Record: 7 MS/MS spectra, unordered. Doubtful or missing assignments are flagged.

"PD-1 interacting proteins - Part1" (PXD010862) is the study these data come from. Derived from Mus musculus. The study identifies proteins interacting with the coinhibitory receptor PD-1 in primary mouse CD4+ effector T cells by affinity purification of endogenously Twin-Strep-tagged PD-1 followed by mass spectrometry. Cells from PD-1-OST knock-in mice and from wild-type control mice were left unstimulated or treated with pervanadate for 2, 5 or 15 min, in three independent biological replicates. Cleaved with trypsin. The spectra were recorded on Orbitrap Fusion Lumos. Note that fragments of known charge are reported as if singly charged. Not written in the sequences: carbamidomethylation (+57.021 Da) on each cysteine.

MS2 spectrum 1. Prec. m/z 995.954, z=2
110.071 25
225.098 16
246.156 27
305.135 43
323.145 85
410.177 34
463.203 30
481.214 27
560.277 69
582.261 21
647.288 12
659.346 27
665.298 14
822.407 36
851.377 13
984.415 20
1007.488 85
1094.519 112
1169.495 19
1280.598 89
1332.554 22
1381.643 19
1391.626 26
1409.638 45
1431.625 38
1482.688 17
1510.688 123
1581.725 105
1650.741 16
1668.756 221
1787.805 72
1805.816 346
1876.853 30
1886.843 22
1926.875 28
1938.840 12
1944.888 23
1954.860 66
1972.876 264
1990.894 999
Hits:
1. NAHSATT(fo)WSGQYVGGAEAR, probability 0.85
Mods: formylation on T7 | Elemental formula: C84H123N27O30 | Calculated monoisotopic mass: 1989.8929 Da | Backbone bonds with an ion: 13 of 18 | Neutral mass: 1989.893 Da | Order not fixed by the main ion series: G10-Q11, G14-E17, A18-R19
What each peak is:
110.071 25 imm(H)
225.098 16 HS internal
246.156 27 y2
305.135 43 b3-H2O
323.145 85 b3
410.177 34 b4
463.203 30 b5-H2O
481.214 27 b5
560.277 69 y6
582.261 21 b6
647.288 12 ?
659.346 27 y7
665.298 14 ?
822.407 36 y8
851.377 13 ?
984.415 20 b9
1007.488 85 y10
1094.519 112 y11
1169.495 19 b11
1280.598 89 y12
1332.554 22 b12
1381.643 19 ?
1391.626 26 y13-H2O
1409.638 45 y13
1431.625 38 b13
1482.688 17 ?
1510.688 123 y14
1581.725 105 y15
1650.741 16 y16-H2O
1668.756 221 y16
1787.805 72 y17-H2O
1805.816 346 y17
1876.853 30 y18
1886.843 22 ?
1926.875 28 ?
1938.840 12 ?
1944.888 23 ?
1954.860 66 ?
1972.876 264 ?
1990.894 999 p

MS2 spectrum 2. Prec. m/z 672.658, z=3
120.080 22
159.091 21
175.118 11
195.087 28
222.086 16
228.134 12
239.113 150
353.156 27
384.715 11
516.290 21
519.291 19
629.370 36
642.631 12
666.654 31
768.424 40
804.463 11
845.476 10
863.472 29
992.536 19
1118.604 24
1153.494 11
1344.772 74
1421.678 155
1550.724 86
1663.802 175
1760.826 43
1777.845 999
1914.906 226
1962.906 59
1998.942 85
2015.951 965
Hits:
1. THNLEPYFESFINNLR + a sodium ion in place of a proton (+21.982 Da) (site open), probability 0.90
Neutral mass: 2014.952 Da
What each peak is:
120.080 22 imm(F)
159.091 21 ?
175.118 11 y1
195.087 28 ?
222.086 16 ?
228.134 12 NL internal
239.113 150 b2
353.156 27 b3
384.715 11 ?
516.290 21 y4
519.291 19 ?
629.370 36 y5
642.631 12 ?
666.654 31 p-H2O³⁺
768.424 40 ?
804.463 11 ?
845.476 10 ?
863.472 29 y7
992.536 19 ?
1118.604 24 ?
1153.494 11 b9
1344.772 74 ?
1421.678 155 y11
1550.724 86 y12
1663.802 175 y13
1760.826 43 y14-NH3
1777.845 999 y14
1914.906 226 y15
1962.906 59 ?
1998.942 85 ?
2015.951 965 p

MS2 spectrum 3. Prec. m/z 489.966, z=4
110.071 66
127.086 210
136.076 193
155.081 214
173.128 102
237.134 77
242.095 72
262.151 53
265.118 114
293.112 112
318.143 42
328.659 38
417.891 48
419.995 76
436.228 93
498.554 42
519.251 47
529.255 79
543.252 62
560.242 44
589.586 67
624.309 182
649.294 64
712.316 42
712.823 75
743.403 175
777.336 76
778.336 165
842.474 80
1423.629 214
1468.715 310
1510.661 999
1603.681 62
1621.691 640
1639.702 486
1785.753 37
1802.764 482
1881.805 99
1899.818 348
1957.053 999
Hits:
1. GPYESGSGHS(fo)SGLGHQESR, probability 0.30
2. GPYESGSGHSS(fo)GLGHQESR, probability 0.30
3. GPYESGS(fo)GHSSGLGHQESR, probability 0.25
Neutral mass: 1955.835 Da
What each peak is, assuming the first:
110.071 66 imm(H)
127.086 210 a2
136.076 193 imm(Y)
155.081 214 b2
173.128 102 ?
237.134 77 ?
242.095 72 ?
262.151 53 y2
265.118 114 YE-CO internal
293.112 112 YE internal
318.143 42 b3
328.659 38 y5²⁺
417.891 48 ?
419.995 76 ?
436.228 93 LGHQ internal
498.554 42 ?
519.251 47 y4
529.255 79 ?
543.252 62 y10²⁺
560.242 44 ?
589.586 67 ?
624.309 182 ?
649.294 64 ?
712.316 42 y14²⁺
712.823 75 ?
743.403 175 ?
777.336 76 ?
778.336 165 ?
842.474 80 ?
1423.629 214 y14
1468.715 310 ?
1510.661 999 y15
1603.681 62 ?
1621.691 640 y16-H2O
1639.702 486 y16
1785.753 37 y17-NH3
1802.764 482 y17
1881.805 99 y18-H2O
1899.818 348 y18
1957.053 999 ?

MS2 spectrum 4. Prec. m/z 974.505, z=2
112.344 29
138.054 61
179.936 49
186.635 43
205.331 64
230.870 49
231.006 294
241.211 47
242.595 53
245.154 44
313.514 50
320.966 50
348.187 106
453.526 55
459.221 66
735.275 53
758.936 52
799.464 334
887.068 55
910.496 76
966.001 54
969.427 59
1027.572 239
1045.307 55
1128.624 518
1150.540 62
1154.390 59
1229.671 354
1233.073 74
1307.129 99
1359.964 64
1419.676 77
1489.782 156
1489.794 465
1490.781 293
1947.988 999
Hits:
1. LSGSNPYTTVT(fo)PQIINSK, probability 0.40
Neutral mass: 1946.995 Da
What each peak is:
112.344 29 ?
138.054 61 ?
179.936 49 ?
186.635 43 ?
205.331 64 ?
230.870 49 ?
231.006 294 ?
241.211 47 ?
242.595 53 ?
245.154 44 ?
313.514 50 ?
320.966 50 ?
348.187 106 y3
453.526 55 ?
459.221 66 b5
735.275 53 ?
758.936 52 ?
799.464 334 y7
887.068 55 ?
910.496 76 y8-H2O
966.001 54 ?
969.427 59 ?
1027.572 239 y9
1045.307 55 ?
1128.624 518 y10
1150.540 62 ?
1154.390 59 ?
1229.671 354 y11
1233.073 74 ?
1307.129 99 ?
1359.964 64 ?
1419.676 77 ?
1489.782 156 ?
1489.794 465 y13
1490.781 293 ?
1947.988 999 p

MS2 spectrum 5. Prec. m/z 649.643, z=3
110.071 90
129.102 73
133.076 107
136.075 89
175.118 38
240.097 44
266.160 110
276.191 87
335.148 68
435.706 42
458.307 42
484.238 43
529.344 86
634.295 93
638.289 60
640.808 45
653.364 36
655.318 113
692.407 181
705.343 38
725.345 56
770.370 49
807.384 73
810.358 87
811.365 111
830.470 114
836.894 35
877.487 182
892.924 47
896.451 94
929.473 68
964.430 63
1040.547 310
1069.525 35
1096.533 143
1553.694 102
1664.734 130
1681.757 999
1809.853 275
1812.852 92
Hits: unknown
Neutral mass: 1945.907 Da

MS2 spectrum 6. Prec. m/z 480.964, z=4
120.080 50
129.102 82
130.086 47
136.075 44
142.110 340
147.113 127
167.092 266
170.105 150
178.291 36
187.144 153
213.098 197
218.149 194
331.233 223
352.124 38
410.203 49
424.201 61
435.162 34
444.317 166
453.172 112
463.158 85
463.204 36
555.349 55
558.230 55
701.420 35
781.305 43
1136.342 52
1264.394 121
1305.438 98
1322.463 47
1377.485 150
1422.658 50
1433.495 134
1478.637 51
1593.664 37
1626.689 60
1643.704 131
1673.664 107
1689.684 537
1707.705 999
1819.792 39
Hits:
1. TLNDM(ox)RQEYEQLIAK with an iron(III) ion in place of three protons (+52.911 Da); the site is not settled, probability 0.40
Neutral mass: 1919.827 Da
What each peak is:
120.080 50 ?
129.102 82 y1-H2O
130.086 47 y1-NH3
136.075 44 imm(Y)
142.110 340 ?
147.113 127 y1
167.092 266 ?
170.105 150 ?
178.291 36 ?
187.144 153 a2
213.098 197 ?
218.149 194 y2
331.233 223 y3
352.124 38 ?
410.203 49 ?
424.201 61 ?
435.162 34 ?
444.317 166 y4
453.172 112 ?
463.158 85 ?
463.204 36 ?
555.349 55 y5-NH3
558.230 55 ?
701.420 35 y6
781.305 43 ?
1136.342 52 ?
1264.394 121 ?
1305.438 98 ?
1322.463 47 ?
1377.485 150 ?
1422.658 50 ?
1433.495 134 ?
1478.637 51 ?
1593.664 37 ?
1626.689 60 ?
1643.704 131 ?
1673.664 107 ?
1689.684 537 y13-NH3
1707.705 999 ?
1819.792 39 y14

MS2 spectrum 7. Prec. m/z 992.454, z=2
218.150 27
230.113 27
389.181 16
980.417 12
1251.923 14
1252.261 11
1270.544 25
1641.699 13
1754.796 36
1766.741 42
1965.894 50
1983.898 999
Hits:
1. TQLEELEDELQATEDAK and a sodium ion in place of a proton (+21.982 Da), position not fixed by the fragments, probability 0.40
Neutral mass: 1982.893 Da
What each peak is:
218.150 27 y2
230.113 27 b2
389.181 16 ?
980.417 12 ?
1251.923 14 ?
1252.261 11 ?
1270.544 25 y11
1641.699 13 y14
1754.796 36 y15
1766.741 42 b15
1965.894 50 ?
1983.898 999 p